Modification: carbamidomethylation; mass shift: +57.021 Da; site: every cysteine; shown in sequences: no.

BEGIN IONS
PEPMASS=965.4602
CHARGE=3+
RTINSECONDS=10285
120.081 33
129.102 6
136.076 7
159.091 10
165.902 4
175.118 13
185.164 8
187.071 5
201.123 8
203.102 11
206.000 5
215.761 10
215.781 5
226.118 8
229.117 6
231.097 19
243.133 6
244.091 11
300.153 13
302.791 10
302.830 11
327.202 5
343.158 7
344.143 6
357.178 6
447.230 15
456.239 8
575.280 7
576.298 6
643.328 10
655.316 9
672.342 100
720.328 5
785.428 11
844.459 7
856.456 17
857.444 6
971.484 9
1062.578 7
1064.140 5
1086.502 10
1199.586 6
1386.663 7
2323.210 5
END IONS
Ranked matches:
* TELEGIFNDETFLADLDDALPQGSQR (90%)
Modifications: none | Molecular formula: C125H192N32O47 | Theoretical neutral mass: 2893.3618 Da | Error: -1.0 ppm | Organism: Proteus mirabilis | Precursor neutral mass: 2893.359 Da | Stretches of unproven order: T1-E2, L3-I6, F7-D15, G23-Q25
Marked peaks:
* 120.081 = imm. F
* 175.118 = y(1)
* 187.071 = EG internal
* 201.123 = DL-28 internal
* 203.102 = a(2)
* 226.118 = PQ internal
* 229.117 = DL internal
* 231.097 = b(2)
* 243.133 = EL internal
* 300.153 = LEG internal
* 344.143 = DLD internal
* 447.230 = y(4)
* 575.280 = y(5)
* 643.328 = b(6)
* 655.316 = y(6)-17
* 672.342 = y(6)
* 785.428 = y(7)
* 856.456 = y(8)
* 971.484 = y(9)
* 1086.502 = y(10)
* 1199.586 = y(11)

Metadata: Species in the dataset: Candida albicans and Proteus mirabilis HI4320. Conditions of this sample: strain: HI4320; medium: KBM cell culture medium; treatment: none (unconditioned medium); time: 5 h. Digest: trypsin. Acquired on Q Exactive HF.